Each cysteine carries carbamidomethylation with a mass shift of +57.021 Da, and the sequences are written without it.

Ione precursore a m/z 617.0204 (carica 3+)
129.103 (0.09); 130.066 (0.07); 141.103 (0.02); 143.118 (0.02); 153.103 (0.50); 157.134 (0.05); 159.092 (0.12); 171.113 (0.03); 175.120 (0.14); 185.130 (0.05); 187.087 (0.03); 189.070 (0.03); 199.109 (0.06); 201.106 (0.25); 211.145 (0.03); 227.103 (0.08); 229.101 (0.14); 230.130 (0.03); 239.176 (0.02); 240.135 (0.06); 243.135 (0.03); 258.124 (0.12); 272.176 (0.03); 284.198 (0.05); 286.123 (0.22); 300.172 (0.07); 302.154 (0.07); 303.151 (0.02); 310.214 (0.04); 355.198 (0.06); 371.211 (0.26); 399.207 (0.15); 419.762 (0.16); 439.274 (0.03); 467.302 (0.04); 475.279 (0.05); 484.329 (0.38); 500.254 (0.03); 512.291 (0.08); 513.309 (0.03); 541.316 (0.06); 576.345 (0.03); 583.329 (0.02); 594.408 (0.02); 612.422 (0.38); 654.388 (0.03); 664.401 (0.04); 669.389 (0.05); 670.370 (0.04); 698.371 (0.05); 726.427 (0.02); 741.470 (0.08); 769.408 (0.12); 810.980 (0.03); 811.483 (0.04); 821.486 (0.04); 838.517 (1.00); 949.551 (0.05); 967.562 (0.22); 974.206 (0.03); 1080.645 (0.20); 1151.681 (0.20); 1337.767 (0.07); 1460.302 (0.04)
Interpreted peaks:
- 175.120: y1 +R
- 484.329: y4 +PLV
- 612.422: y5 +K
- 741.470: y6 +E
- 838.517: y7 +P
- 419.762: y7++
- 967.562: y8 +E
- 1080.645: y9 +L
- 1151.681: y10 +A
- 576.345: y10++
- 1337.767: y11 +W
- 669.389: y11++
- 810.980: y14++ +GLL
- 229.101: b2 +PM
- 286.123: b3 +G
- 399.207: b4 +L
- 512.291: b5 +L
- 698.371: b6 +W
- 769.408: b7 +A
- 467.302: y4-NH3
- 821.486: y7-NH3
- 949.551: y8-H2O
- 475.279: y8-H2O++
- 201.106: a2
- 371.211: a4
- 143.118: int(GL-CO)
- 157.134: int(AL-CO)
- 171.113: int(GL)
- 185.130: int(AL)
- 189.070: int(MG)
- 199.109: int(EP-CO)
- 211.145: int(PL)
- 227.103: int(EP)
- 230.130: int(WA-CO)
- 243.135: int(LE)
- 258.124: int(WA)
- 272.176: int(LW-CO)
- 284.198: int(GLL)
- 300.172: int(LW)
- 302.154: int(MGL)
- 310.214: int(PLV)
- 355.198: int(PEK)
- 500.254: int(WALE)
- 664.401: int(PEKPLV)
- 159.092: imm. W
- 811.483: y14++ iso1
Likeliest peptide: PMGLLWALEPEKPLVR
Assignment confidence: 99%
Formula: C87H141N21O21S; Calculated monoisotopic mass: 1848.0332 Da; Precursor mass error: +3.4 ppm; Backbone bonds with an ion: 12 of 15; Observed mass: 1848.039 Da

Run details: The analysed material came from Homo sapiens. Ion dissociation was performed by HCD.